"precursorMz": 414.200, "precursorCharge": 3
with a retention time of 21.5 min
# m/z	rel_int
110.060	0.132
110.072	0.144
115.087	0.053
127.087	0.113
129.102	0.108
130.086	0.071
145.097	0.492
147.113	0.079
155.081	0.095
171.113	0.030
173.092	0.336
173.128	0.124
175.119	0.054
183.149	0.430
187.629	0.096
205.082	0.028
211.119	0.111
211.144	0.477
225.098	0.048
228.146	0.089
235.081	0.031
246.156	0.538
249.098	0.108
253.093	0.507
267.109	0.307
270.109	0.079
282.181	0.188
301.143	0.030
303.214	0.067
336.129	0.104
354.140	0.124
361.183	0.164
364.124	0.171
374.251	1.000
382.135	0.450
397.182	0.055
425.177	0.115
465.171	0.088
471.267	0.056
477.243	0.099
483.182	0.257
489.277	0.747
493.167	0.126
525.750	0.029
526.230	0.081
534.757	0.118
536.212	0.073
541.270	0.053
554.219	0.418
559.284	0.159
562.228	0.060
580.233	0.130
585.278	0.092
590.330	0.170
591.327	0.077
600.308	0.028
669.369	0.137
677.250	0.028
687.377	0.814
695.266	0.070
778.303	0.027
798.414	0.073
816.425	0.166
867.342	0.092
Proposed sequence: ATDHEPTDARK, probability 0.99
Calculated monoisotopic mass: 1239.5844 Da
Matched intensity: 70%
Cleavages seen: 10 of 10
Species: Homo sapiens
Ions assigned: 374.25 is y3, 687.38 is y6, 489.28 is y4, 253.09 is internal DH, 145.10 is a2, 382.14 is internal DHE, 554.22 is b5, 173.09 is b2, 267.11 is internal HE, 483.18 is internal TDHE, 364.12 is internal DHE-18, 590.33 is y5, 816.43 is y7, 110.07 is imm. H, 669.37 is y6-18, 354.14 is internal TDH, 534.76 is y9^2+, 425.18 is b4, 129.10 is y1-18, 249.10 is internal HE-18, 336.13 is internal TDH-18, 477.24 is y8^2+, 187.63 is y3^2+, 155.08 is b2-18, 867.34 is b8, 585.28 is y10^2+, 228.15 is internal AR, 147.11 is y1, 270.11 is b3-18, 798.41 is y7-18, 536.21 is b5-18, 130.09 is y1-17, 303.21 is y2, 471.27 is y4-18, 397.18 is a4, 541.27 is internal PTDAR, 225.10 is internal DH-28, 525.75 is y9-18^2+

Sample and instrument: organism=Homo sapiens. The data were collected using HCD fragmentation.